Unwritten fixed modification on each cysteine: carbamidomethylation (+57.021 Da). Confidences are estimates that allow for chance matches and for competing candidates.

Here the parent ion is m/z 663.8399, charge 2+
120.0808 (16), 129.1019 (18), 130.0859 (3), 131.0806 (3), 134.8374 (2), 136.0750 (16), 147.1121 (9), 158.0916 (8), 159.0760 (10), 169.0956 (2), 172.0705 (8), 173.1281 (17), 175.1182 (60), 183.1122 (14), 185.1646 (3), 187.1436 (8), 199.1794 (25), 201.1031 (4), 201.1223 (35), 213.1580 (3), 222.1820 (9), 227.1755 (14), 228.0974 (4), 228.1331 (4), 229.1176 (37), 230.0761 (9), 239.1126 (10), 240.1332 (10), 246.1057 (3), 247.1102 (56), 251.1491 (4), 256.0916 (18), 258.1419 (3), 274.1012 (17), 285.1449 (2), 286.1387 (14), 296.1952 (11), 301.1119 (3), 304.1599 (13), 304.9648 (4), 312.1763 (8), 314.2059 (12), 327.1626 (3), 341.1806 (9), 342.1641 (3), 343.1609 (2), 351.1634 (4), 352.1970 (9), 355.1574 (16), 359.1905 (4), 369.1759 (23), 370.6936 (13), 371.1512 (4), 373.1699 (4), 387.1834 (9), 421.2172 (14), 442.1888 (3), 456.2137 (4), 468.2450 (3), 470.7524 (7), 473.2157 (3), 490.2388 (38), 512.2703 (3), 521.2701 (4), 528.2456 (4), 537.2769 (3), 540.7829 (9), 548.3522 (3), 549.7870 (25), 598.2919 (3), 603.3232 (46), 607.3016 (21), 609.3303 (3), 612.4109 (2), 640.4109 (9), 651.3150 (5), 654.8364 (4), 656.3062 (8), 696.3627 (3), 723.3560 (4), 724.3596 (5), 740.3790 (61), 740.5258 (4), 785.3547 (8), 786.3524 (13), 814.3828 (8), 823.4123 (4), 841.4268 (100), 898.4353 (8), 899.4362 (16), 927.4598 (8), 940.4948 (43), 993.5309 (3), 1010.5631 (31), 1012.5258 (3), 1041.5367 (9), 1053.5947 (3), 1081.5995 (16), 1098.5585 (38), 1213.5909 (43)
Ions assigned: 175.1182 is y1; 304.1599 is y2; 490.2388 is y3; 603.3232 is y4; 740.3790 is y5; 370.6936 is y5^2; 841.4268 is y6; 421.2172 is y6^2; 940.4948 is y7; 470.7524 is y7^2; 1041.5367 is y8; 521.2701 is y8^2; 1098.5585 is y9; 549.7870 is y9^2; 1213.5909 is y10; 607.3016 is y10^2; 229.1176 is b2; 286.1387 is b3; 387.1834 is b4; 724.3596 is b7; 158.0916 is y1-NH3; 473.2157 is y3-NH3; 723.3560 is y5-NH3; 823.4123 is y6-H2O; 540.7829 is y9-H2O^2; 598.2919 is y10-H2O^2; 369.1759 is b4-H2O; 468.2450 is b5-H2O; 201.1223 is a2; 258.1419 is a3; 359.1905 is a4; 696.3627 is a7; 654.8364 is precursor-H2O^2; 131.0806 is internal GT-CO; 159.0760 is internal GT; 239.1126 is internal TH; 251.1491 is internal HL; 256.0916 is internal DGT-H2O; 274.1012 is internal DGT; 352.1970 is internal THL; 373.1699 is internal DGTV
Top candidate: IDGTVTHLWER
Certainty: very high
Modified residues: none | Calculated monoisotopic mass: 1325.6728 Da | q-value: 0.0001 | Source protein: DNA excision repair protein ERCC-6-like (Ercc6l, Q8BHK9) | Position in protein: 509-519 | Organism: Mus musculus | Observed mass: 1325.665 Da
Probable second peptide in the scan: LLSLLEQSEHR/2 at m/z 662.86, with 227.1755 is b2; 312.1763 is y2; 314.2059 is b3; 656.3062 is y5; 785.3547 is y6; 898.4353 is y7

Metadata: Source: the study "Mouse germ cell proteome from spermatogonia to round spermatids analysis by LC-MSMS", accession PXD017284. This one is from Mus musculus. The sample: material: male germ cells; fraction: fraction 2. The protease used was trypsin. Instrument: Q Exactive HF, HCD.